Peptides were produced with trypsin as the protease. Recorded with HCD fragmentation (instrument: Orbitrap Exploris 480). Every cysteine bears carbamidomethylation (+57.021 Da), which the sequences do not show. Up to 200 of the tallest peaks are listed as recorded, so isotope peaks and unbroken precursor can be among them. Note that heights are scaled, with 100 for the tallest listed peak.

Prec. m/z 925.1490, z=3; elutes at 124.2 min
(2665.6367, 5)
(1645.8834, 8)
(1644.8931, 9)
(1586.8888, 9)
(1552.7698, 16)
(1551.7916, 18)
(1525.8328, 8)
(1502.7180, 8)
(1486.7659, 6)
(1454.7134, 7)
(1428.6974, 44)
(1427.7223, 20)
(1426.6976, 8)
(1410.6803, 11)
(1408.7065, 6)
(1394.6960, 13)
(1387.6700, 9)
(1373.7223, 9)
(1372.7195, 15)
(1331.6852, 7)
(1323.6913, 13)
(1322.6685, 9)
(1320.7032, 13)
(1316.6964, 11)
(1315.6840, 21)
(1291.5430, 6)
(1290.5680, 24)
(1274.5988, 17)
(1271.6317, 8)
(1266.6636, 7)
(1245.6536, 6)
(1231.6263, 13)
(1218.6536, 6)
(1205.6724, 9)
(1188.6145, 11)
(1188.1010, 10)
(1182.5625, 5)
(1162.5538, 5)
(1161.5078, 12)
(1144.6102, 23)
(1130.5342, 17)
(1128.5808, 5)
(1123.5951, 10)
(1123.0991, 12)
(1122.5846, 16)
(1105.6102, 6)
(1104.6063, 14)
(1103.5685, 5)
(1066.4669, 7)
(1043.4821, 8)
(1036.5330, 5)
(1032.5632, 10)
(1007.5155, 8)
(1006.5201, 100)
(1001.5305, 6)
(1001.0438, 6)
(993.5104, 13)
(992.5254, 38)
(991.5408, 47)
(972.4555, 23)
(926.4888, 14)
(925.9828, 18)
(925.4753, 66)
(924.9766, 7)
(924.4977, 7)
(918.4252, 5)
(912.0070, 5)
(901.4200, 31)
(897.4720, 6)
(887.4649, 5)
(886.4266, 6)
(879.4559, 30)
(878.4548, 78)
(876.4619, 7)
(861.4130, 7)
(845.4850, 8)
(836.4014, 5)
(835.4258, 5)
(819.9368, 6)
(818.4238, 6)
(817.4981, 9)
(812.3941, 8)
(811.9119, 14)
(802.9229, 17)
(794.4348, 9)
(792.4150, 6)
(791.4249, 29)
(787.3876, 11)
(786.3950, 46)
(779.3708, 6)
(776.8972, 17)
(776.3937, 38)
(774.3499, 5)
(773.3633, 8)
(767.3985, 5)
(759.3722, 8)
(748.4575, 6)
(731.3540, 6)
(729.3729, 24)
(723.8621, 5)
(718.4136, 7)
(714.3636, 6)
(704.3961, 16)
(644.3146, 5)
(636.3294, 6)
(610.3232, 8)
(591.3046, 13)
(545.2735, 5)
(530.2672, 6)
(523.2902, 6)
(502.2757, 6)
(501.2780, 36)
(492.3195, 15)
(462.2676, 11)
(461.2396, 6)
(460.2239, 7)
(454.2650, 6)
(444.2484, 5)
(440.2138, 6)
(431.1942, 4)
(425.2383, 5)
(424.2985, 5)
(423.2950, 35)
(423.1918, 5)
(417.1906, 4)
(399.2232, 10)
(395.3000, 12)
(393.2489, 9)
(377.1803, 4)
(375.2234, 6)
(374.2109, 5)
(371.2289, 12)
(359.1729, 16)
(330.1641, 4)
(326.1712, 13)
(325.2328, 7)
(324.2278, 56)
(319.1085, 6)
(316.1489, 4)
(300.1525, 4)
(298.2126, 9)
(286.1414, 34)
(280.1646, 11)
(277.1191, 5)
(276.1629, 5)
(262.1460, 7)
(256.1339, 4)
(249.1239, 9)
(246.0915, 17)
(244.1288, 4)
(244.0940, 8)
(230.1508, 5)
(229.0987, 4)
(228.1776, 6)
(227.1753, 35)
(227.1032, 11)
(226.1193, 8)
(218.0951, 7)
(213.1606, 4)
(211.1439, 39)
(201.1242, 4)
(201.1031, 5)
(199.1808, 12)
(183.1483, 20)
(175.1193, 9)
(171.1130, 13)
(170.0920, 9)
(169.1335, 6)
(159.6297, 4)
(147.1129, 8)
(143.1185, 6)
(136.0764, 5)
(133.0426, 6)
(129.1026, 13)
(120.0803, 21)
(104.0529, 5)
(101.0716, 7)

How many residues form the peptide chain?
It contains 25 residues.

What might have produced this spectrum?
{"VADLMNELDKPQVDTLLSSLESISR": "near certain"}

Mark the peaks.
175.1193 [y1]; 262.1460 [y2]; 462.2676 [y4]; 591.3046 [y5]; 704.3961 [y6]; 791.4249 [y7]; 878.4548 [y8]; 991.5408 [y9]; 1104.6063 [y10]; 1205.6724 [y11]; 1320.7032 [y12]; 1644.8931 [y15]; 1001.0438 [y18²⁺]; 1122.5846 [y20²⁺]; 1188.1010 [y21²⁺]; 171.1130 [b2]; 286.1414 [b3]; 399.2232 [b4]; 530.2672 [b5]; 644.3146 [b6]; 773.3633 [b7]; 886.4266 [b8]; 444.2484 [y4-H2O]; 992.5254 [y18-NH3²⁺]; 143.1185 [a2]; 371.2289 [a4]; 300.1525 [int. ADL]; 316.1489 [int. VDT]; 330.1641 [int. DTL]; 431.1942 [int. ADLM]; 440.2138 [int. PQVD]; 454.2650 [int. LDKP]; 101.0716 [imm. Q]; 104.0529 [imm. M]; 879.4559 [y8 isotope]; 1105.6102 [y10 isotope]; 1645.8834 [y15 isotope]
Likely interfering peptide: NMITGAAQMDGAILVCSAADGPMPQTR, charge 3, m/z 926.10; its peaks: 246.0915 [b2]; 359.1729 [b3]; 460.2239 [b4]; 501.2780 [y4]; 729.3729 [y6]; 786.3950 [y7]; 901.4200 [y8]; 972.4555 [y9]; 1161.5078 [b12]; 1387.6700 [b14]